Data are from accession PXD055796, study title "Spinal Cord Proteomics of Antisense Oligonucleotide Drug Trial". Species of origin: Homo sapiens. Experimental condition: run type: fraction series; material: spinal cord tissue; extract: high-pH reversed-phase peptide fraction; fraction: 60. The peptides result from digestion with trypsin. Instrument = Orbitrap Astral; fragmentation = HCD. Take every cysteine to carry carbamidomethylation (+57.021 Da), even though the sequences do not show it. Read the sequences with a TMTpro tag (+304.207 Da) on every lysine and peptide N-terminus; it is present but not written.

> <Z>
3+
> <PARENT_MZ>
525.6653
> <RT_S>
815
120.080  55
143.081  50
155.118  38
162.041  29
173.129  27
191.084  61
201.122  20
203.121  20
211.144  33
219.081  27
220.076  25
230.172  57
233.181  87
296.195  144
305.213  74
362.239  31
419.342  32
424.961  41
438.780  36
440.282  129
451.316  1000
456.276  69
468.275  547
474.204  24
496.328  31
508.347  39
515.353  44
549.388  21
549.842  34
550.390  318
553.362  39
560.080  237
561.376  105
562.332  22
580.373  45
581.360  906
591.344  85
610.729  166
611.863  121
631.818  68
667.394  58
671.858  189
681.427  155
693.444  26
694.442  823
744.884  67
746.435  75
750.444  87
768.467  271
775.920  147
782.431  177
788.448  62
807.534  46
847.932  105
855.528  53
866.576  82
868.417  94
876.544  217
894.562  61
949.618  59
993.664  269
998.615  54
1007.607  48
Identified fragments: [(173.13, "int. LS-CO"), (191.08, "int. SM-CO"), (201.12, "int. LS"), (219.08, "int. SM"), (305.21, "intact tag"), (440.28, "a1"), (451.32, "y1"), (468.28, "b1"), (550.39, "y2"), (553.36, "a2"), (581.36, "b2"), (681.43, "y3"), (694.44, "b3"), (750.44, "y4-H2O"), (768.47, "y4"), (807.53, "b4"), (876.54, "b5-H2O"), (894.56, "b5"), (1007.61, "b6-H2O")]
Assignment: YLLLSMVK, almost certain
Molecular formula: C62[13C]14H129N11[15N]4O17S | Theoretical neutral mass: 1573.9763 Da | Mass error: -1.4 ppm | Share of listed intensity explained: 60% | Cleavages seen: 7 of 7 | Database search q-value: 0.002 | From protein: Neurofibromin (NF1, P21359) | Organism: Homo sapiens | Precursor neutral mass: 1573.974 Da